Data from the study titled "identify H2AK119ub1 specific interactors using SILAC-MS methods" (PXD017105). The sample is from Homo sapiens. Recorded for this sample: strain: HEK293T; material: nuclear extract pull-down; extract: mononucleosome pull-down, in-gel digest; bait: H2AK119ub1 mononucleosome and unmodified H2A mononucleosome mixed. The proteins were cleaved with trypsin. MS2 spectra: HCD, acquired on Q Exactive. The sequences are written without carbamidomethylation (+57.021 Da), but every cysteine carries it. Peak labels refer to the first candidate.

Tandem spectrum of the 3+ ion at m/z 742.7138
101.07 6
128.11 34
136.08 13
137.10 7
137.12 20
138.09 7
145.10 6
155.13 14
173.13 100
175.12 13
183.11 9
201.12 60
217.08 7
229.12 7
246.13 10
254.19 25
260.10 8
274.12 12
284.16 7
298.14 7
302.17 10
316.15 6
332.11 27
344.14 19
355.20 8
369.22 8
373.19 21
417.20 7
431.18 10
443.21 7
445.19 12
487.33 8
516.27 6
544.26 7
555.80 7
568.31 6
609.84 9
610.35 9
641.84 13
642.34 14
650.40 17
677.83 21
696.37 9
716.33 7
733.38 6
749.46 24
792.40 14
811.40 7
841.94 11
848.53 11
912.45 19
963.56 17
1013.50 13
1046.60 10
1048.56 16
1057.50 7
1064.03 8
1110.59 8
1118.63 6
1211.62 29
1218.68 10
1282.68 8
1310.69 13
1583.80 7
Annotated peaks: 155.13 [y1 +K(+8.01)]; 254.19 [y2 +V]; 369.22 [y3 +D]; 568.31 [y5 +AQ]; 696.37 [y6 +Q]; 811.40 [y7 +D]; 912.45 [y8 +T]; 1048.56 [y9 +K(+8.01)]; 1211.62 [y10 +Y]; 1310.69 [y11 +V]; 1583.80 [y13 +CL]; 792.40 [y13++]; 841.94 [y14++ +V]; 1013.50 [y17++ +DDL]; 1064.03 [y18++ +T]; 201.12 [b2 +VT]; 316.15 [b3 +D]; 431.18 [b4 +D]; 544.26 [b5 +L]; 137.12 [y1-H2O]; 516.27 [y9-NH3++]; 183.11 [b2-H2O]; 298.14 [b3-H2O]; 173.13 [a2]; 217.08 [int(TD)]; 229.12 [int(DL)]; 246.13 [int(CL-CO)]; 260.10 [int(VC)]; 274.12 [int(CL)]; 332.11 [int(TDD)]; 344.14 [int(DDL)]; 373.19 [int(LVC)]; 443.21 [int(DDLV)]; 445.19 [int(TDDL)]; 101.07 [immonium Q]; 136.08 [immonium Y]
Candidate sequences:
1) VTDDLVCLVYK(+8.01)TDQAQDVK(+8.01) - 99%
Mods: a heavy SILAC label on K11 and a heavy SILAC label on K19
Chemical formula: C83[13C]12H156N20[15N]4O34S
Calculated monoisotopic mass: 2225.1220 Da
Error: -1.1 ppm
Matched intensity: 65%
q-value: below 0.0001
From protein: Signal recognition particle 9 kDa protein (SRP9, P49458)
Position in protein: 42-60
Observed mass: 2225.120 Da